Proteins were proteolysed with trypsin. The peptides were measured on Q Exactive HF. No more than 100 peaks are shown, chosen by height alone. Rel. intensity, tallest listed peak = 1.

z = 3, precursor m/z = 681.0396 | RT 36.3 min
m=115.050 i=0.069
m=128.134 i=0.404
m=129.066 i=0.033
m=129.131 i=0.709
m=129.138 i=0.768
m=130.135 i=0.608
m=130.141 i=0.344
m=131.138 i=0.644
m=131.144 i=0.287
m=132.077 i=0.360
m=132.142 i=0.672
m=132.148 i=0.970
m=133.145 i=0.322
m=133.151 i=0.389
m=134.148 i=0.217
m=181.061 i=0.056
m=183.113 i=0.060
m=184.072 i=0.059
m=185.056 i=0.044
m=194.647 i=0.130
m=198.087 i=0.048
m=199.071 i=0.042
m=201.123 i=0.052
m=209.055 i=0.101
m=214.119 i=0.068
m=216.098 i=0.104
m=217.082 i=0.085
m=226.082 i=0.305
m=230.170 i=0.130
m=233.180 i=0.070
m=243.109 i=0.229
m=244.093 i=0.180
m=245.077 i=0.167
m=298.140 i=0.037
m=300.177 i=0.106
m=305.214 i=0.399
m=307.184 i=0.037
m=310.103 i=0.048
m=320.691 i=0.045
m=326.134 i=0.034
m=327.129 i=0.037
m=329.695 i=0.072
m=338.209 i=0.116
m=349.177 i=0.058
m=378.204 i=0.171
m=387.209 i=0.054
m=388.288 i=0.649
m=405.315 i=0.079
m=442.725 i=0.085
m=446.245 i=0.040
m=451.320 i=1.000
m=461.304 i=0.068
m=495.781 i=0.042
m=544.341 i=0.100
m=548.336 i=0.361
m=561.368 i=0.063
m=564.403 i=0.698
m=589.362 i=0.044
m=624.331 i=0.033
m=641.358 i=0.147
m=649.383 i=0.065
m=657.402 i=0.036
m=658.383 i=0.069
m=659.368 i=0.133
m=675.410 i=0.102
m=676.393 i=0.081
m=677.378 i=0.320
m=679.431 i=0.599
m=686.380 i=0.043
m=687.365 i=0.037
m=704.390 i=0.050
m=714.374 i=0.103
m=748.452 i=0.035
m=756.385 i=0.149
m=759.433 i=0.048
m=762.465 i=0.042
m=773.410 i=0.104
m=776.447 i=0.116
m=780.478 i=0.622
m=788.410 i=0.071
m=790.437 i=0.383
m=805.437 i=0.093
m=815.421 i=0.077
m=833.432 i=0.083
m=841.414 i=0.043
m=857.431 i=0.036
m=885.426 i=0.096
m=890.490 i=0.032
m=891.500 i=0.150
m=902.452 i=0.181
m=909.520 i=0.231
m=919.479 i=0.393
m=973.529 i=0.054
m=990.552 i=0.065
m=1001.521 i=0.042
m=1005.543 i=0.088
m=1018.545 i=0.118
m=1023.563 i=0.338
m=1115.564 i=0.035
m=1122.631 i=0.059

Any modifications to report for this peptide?
Yes. To report: a TMTpro tag on K3 and a TMTpro tag on K12.

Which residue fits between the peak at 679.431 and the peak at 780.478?
Here the gap is 101.047, a match for threonine (T) with its residue mass of 101.048.

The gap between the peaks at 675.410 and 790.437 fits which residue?
The gap comes to 115.027. The residue that fits is aspartate (D), residue mass 115.027.

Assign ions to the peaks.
[(451.320, "y1"), (564.403, "y2"), (679.431, "y3"), (780.478, "y4"), (909.520, "y5"), (1023.563, "y6"), (1122.631, "y7"), (243.109, "b2"), (675.410, "b3"), (338.209, "b3++"), (790.437, "b4"), (919.479, "b5"), (1018.545, "b6"), (762.465, "y4-H2O"), (226.082, "b2-NH3"), (657.402, "b3-H2O"), (658.383, "b3-NH3"), (329.695, "b3-NH3++"), (773.410, "b4-NH3"), (387.209, "b4-NH3++"), (902.452, "b5-NH3"), (1001.521, "b6-NH3"), (1115.564, "b7-NH3"), (990.552, "a6"), (199.071, "TD-H2O internal"), (214.119, "VN internal"), (216.098, "NE-CO internal"), (217.082, "TD internal"), (244.093, "NE internal"), (245.077, "DE internal"), (548.336, "K(+304.21)D internal"), (561.368, "QK(+304.21) internal"), (659.368, "K(+304.21)DE-H2O internal"), (676.393, "QK(+304.21)D internal"), (677.378, "K(+304.21)DE internal"), (776.447, "K(+304.21)DEV internal"), (805.437, "QK(+304.21)DE internal"), (305.214, "intact tag"), (128.134, "tag reporter"), (129.131, "tag reporter"), (129.138, "tag reporter"), (130.135, "tag reporter"), (130.141, "tag reporter"), (131.138, "tag reporter"), (131.144, "tag reporter"), (132.142, "tag reporter"), (132.148, "tag reporter"), (133.145, "tag reporter"), (133.151, "tag reporter"), (134.148, "tag reporter")]

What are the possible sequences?
NQK(+304.21)DEVNETDLK(+304.21)
Est. probability: 99%

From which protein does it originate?
Amino acid transporter heavy chain SLC3A2 (Slc3a2, Q794F9), residues 160 to 171.